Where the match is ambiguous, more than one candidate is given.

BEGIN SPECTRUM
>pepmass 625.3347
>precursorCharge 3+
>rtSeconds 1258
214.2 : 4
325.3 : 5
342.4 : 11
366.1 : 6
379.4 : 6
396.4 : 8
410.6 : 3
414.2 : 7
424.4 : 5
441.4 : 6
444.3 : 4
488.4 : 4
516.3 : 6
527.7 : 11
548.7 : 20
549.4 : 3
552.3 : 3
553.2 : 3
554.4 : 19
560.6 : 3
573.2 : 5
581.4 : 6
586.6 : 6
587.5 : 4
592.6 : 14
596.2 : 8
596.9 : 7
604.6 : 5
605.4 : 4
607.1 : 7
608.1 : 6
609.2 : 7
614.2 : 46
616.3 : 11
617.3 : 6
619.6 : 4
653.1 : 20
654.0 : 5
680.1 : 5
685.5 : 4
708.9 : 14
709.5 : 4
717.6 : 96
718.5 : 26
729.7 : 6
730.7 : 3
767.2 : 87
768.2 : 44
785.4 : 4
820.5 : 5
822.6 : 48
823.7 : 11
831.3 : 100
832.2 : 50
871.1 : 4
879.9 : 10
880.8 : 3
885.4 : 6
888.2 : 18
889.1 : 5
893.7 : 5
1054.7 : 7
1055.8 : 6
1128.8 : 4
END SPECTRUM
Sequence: VNQVELHPLNNQAELR - 0.99
PTMs: none
Elemental formula: C80H132N26O26
Theoretical neutral mass: 1872.9806 Da
Mass error: +0.9 ppm
Intensity explained: 55%
Bonds covered: 11 of 15
What each peak is: y14++ (831.3), y12++ (717.6), y13++ (767.2), y14-H2O+++ (548.7), y11++ (653.1), y14+++ (554.4), y15++ (888.2), y12-H2O++ or y12-NH3++ (708.9), y15+++ (592.6), b3+ (342.4), y9++ (527.7), y5+ (616.3), y10++ (596.2), y9+ (1054.7), b4+ (441.4), b13++ (729.7), y9+ isotope (1055.8), b7+ (820.5), b4-NH3+ (424.4), b3-NH3+ (325.3), b10++ (573.2), b2+ (214.2), y4+ (488.4)

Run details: Sampled organism(s): Leishmania infantum. Cleavage enzyme: trypsin. Run on LTQ Orbitrap Velos, fragmented with CID. Fragment tolerance: 0.5 m/z.